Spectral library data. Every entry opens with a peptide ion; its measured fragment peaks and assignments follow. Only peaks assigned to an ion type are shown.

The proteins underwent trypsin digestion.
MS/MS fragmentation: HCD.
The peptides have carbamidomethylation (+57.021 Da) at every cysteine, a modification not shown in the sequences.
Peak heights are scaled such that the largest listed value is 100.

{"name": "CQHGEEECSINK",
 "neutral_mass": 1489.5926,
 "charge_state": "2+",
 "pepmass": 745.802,
 "mz_array": [261.156, 601.762, 110.072, 129.103, 1065.453, 147.113, 426.155, 244.129, 133.044, 289.097, 195.088, 741.264, 1099.348, 737.298, 130.087, 408.145, 374.241, 1118.373, 657.280, 1213.441, 870.303, 612.220, 272.070, 621.303, 1117.360, 1008.424, 1185.480, 1212.435, 483.179, 409.135, 243.146],
 "intensity_array": [100, 92, 82, 73, 62, 43, 40, 35, 28, 28, 25, 23, 22, 20, 19, 17, 17, 17, 16, 15, 15, 14, 14, 13, 12, 12, 11, 10, 10, 10, 10],
 "assignment": ["y(2)+", "y(10)++", "immonium H", "y(1)-H2O+", "y(9)+", "y(1)+", "b(3)+", "y(2)-NH3+", "a(1)+", "b(2)+", "HG internal", "b(6)+", "b(9)-H2O+", "p-NH3++", "y(1)-NH3+", "b(3)-H2O+", "y(3)+", "b(9)+ iso1", "y(11)-NH3++", "b(10)-H2O+ iso1", "b(7)+", "b(5)+", "b(2)-NH3+", "y(5)+", "b(9)+", "y(8)+", "y(10)-NH3+", "b(10)-H2O+", "b(4)+", "b(3)-NH3+", "y(2)-H2O+"]}
Confidence: confident

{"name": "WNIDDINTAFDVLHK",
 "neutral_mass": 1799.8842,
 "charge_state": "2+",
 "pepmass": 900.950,
 "mz_array": [301.130, 159.092, 284.103, 1044.549, 284.172, 1387.687, 397.257, 266.162, 1500.764, 512.215, 1157.639, 129.102, 930.505, 1272.658, 758.421, 496.324, 147.113, 344.145, 228.135, 216.099, 200.141, 229.119, 201.125, 644.271, 1370.670, 611.349, 892.435, 130.087, 627.236],
 "intensity_array": [100, 79, 70, 49, 40, 38, 25, 24, 23, 19, 19, 17, 17, 17, 17, 16, 15, 15, 14, 14, 13, 13, 12, 12, 12, 10, 10, 10, 10],
 "assignment": ["b(2)+", "immonium W", "b(2)-NH3+", "y(9)+", "y(2)+", "y(12)+", "y(3)+", "y(2)-H2O+", "y(13)+", "b(4)-NH3+", "y(10)+", "y(1)-H2O+", "y(8)+", "y(11)+", "y(6)+", "y(4)+", "y(1)+", "IDD internal", "NI internal", "NT internal", "NI-CO internal", "ID internal", "ID-CO internal", "b(5)+", "y(12)-NH3+", "y(5)+", "p-NH3++", "y(1)-NH3+", "b(5)-NH3+"]}
Confidence: confident